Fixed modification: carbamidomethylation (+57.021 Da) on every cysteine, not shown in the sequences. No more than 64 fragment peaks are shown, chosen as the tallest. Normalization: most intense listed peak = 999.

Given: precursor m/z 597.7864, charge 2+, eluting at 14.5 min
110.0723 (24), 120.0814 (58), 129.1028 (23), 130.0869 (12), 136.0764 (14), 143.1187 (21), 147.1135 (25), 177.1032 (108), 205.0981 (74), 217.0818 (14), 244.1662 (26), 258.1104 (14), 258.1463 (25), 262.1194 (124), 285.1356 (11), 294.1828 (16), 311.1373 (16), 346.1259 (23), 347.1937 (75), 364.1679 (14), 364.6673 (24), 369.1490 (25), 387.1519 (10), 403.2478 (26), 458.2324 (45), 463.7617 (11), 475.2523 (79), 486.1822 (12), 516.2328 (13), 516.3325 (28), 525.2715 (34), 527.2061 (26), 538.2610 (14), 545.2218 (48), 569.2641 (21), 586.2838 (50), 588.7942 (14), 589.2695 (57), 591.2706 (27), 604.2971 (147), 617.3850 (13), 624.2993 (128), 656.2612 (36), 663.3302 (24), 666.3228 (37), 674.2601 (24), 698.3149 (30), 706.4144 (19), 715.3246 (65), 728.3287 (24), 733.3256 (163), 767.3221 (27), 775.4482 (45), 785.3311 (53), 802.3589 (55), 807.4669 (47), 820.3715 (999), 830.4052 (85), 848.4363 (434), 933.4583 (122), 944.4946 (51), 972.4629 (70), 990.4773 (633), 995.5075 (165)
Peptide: GFGLSEEQAEK
Probability correct: 99%
Intensity explained: 60%
Measured neutral mass: 1193.558 Da
Order taken from the database: G1-F2, S5-E6, A9-E10
Fragment annotation:
- y(7), 820.37
- y(9), 990.48
- y(5), 604.30
- b(3), 262.12
- y(8), 933.46
- a(2), 177.10
- y(4), 475.25
- y(3), 347.19
- b(2), 205.10
- y(9)-H2O, 972.46
- y(6)-H2O, 715.32
- imm(F), 120.08
- parent-NH3++, 589.27
- y(7)-H2O, 802.36
- y(5)-H2O, 586.28
- y(2)-H2O, 258.15
- y(1), 147.11
- y(1)-H2O, 129.10
- SEE internal, 346.13
- SE internal, 217.08
- EQ internal, 258.11
- y(1)-NH3, 130.09
- EEQ internal, 387.15

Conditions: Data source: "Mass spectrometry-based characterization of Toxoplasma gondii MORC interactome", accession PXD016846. Species listed for the study: Toxoplasma gondii RH and Toxoplasma gondii PRU. The study asks which proteins bind the Toxoplasma gondii MORC protein, a transcriptional repressor of sexual commitment. HA-Flag-tagged MORC was affinity purified from tachyzoites of two strains (RH and Pru, both lacking ku80), and the co-purified proteins were separated by gel and identified by tandem mass spectrometry. The sample: genotype: HA-Flag-tagged MORC, ku80 knockout; material: parasite cell extract, affinity purified eluate gel band; treatment: anti-FLAG pull-down of MORC. Peptides were generated by digestion with trypsin.